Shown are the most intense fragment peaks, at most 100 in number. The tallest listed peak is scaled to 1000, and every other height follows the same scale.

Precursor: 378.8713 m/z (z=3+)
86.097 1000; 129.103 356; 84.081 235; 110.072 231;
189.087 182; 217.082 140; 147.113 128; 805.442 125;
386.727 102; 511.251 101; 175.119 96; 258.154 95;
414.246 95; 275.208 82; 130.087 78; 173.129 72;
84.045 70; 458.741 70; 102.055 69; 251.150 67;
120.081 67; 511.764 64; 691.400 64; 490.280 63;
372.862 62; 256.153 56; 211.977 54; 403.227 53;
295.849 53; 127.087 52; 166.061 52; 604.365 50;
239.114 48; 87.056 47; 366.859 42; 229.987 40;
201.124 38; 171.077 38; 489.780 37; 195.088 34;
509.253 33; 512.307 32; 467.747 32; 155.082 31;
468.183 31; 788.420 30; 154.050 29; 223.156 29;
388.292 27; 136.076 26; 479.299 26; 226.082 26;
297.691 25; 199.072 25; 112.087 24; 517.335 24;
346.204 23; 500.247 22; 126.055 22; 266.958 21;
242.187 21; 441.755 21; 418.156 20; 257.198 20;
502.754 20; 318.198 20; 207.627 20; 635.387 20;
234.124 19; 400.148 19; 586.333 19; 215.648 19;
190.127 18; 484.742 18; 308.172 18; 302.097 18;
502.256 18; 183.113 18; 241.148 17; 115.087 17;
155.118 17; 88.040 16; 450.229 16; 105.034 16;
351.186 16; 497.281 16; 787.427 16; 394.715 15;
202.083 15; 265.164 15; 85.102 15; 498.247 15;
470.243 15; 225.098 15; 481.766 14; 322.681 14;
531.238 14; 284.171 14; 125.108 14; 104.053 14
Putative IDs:
1. LSENSSEIKK: 0.99
PTMs: none
Molecular formula: C47H83N13O19
Calculated mass: 1133.5928 Da
Mass error: -0.7 ppm
Bond coverage: 8 of 9
Measured neutral mass: 1133.592 Da
Fragment matches:
imm(E-H2O)	84.05
imm(K-NH3)	84.08
imm(L/I)	86.10
imm(N)	87.06
imm(E)	102.06
y1-H2O	129.10
y1-NH3	130.09
y1	147.11
a2	173.13
b2-H2O	183.11
b2	201.12
y2-H2O	257.20
y2	275.21
y6 2+	346.20
y3	388.29
y7-NH3 2+	394.72
y7 2+	403.23
SENS internal	418.16
y8-H2O 2+	458.74
y8 2+	467.75
y9-H2O 2+	502.26
y9-NH3 2+	502.75
y4	517.34
b5	531.24
y5	604.37
y6	691.40
y7-H2O	787.43
y7-NH3	788.42
y7	805.44

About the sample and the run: Species listed for the study: Homo sapiens and Mus musculus. The peptides result from digestion with trypsin. Which instrument? Q Exactive.